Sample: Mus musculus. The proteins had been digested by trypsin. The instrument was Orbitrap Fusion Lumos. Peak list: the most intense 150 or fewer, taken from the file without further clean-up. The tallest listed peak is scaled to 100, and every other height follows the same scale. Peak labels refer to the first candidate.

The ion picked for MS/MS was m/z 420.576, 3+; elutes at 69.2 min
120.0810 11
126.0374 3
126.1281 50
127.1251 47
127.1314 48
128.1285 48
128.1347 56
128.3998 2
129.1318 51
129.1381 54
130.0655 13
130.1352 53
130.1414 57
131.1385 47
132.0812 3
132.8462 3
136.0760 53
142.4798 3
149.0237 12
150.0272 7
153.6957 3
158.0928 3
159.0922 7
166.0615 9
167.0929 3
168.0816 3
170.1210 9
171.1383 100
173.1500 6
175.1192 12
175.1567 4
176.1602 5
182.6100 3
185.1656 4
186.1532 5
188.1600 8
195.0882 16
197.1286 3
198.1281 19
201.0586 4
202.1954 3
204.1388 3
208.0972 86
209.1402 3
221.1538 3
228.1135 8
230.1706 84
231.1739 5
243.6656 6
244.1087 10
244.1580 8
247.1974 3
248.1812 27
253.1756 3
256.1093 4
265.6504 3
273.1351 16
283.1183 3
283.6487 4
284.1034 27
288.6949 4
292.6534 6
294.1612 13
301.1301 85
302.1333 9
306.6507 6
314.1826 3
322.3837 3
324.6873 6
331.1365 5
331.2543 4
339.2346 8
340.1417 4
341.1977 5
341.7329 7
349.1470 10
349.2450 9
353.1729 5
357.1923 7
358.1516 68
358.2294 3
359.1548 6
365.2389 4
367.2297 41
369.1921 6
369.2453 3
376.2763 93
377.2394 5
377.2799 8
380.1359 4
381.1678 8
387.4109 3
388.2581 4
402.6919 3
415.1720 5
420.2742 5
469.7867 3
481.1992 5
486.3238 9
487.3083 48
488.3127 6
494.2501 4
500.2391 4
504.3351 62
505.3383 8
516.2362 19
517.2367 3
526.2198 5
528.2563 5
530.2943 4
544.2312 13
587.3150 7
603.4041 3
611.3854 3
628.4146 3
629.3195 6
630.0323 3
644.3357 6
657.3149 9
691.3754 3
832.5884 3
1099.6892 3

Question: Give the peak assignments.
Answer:
376.28: y1 +K[+229.1629]
504.34: y2 +Q
603.40: y3 +V
301.13: b2 +YH
358.15: b3 +G
544.23: b4 +W
657.31: b5 +L
486.32: y2-H2O
487.31: y2-NH3
244.16: y2-NH3(2+)
283.12: b2-H2O
340.14: b3-H2O
526.22: b4-H2O
273.14: a2
516.24: a4
629.32: a5
357.19: GWL internal
381.17: HGW internal
494.25: HGWL internal
136.08: Imm-Y
159.09: Imm-W
230.17: whole tag
126.13: reporter ion
127.13: reporter ion
127.13: reporter ion
128.13: reporter ion
128.13: reporter ion
129.13: reporter ion
129.14: reporter ion
130.14: reporter ion
130.14: reporter ion
131.14: reporter ion
231.17: whole tag+i
302.13: b2+i
359.15: b3+i
377.28: y1+i
488.31: y2-NH3+i
505.34: y2+i
517.24: a4+i

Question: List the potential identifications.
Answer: YHGWLVQK[+229.1629]
ID confidence: 99%
Also possible: nothing close

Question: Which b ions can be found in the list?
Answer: b2, b3, b4 and b5.

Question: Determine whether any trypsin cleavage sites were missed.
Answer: Missed sites: 0.

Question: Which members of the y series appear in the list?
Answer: y1, y2 and y3.

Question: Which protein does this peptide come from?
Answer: Glycolipid transfer protein (Gltp, Q9JL62), residues 139 to 146.